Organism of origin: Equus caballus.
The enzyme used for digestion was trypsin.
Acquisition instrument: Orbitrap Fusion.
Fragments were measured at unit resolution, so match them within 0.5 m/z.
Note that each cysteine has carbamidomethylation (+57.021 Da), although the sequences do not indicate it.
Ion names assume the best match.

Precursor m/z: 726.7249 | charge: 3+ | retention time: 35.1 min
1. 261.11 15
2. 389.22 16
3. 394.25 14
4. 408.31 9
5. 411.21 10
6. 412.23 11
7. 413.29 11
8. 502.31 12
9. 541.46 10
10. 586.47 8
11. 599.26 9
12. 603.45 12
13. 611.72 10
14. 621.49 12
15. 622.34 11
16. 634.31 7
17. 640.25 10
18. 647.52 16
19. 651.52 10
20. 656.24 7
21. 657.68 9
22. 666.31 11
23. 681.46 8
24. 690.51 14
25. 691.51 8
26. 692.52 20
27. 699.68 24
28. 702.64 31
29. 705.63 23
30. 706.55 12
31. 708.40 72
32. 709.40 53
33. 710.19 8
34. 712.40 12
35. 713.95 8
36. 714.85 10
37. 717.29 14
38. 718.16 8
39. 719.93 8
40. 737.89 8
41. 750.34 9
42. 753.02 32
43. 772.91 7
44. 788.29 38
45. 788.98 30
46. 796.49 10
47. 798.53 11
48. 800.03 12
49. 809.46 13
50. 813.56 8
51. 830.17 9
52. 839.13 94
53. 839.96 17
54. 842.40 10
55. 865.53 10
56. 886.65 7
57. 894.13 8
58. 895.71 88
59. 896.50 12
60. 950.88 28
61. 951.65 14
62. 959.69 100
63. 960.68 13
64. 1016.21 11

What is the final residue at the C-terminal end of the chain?
It is arginine (R).

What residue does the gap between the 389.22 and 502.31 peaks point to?
Difference 113.09, in line with leucine or isoleucine (L/I) (residue mass 113.08).

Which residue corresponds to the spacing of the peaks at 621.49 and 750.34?
The match is glutamate (E): gap 128.85, residue mass 129.04.

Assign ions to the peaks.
{"959.69": "y18^2", "839.13": "y16^2", "895.71": "y17^2", "788.29": "y15^2", "753.02": "y14^2", "702.64": "y13^2", "389.22": "b3", "261.11": "b2", "502.31": "b4", "603.45": "b5 or y5-H2O", "621.49": "y5", "1016.21": "y19^2", "640.25": "y18^3", "714.85": "b14^2", "865.53": "y7", "750.34": "y6", "657.68": "b13^2", "408.31": "y3-NH3", "586.47": "b5-NH3", "656.24": "b6-H2O", "886.65": "y17-H2O^2"}

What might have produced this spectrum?
M[+15.9949]IQLTATPASALVDEPVHIR
Confidence: firm
Alternatives: none close

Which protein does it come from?
Bile acid-CoA:amino acid N-acyltransferase (BAAT, F7CVD9), residues 49 to 68.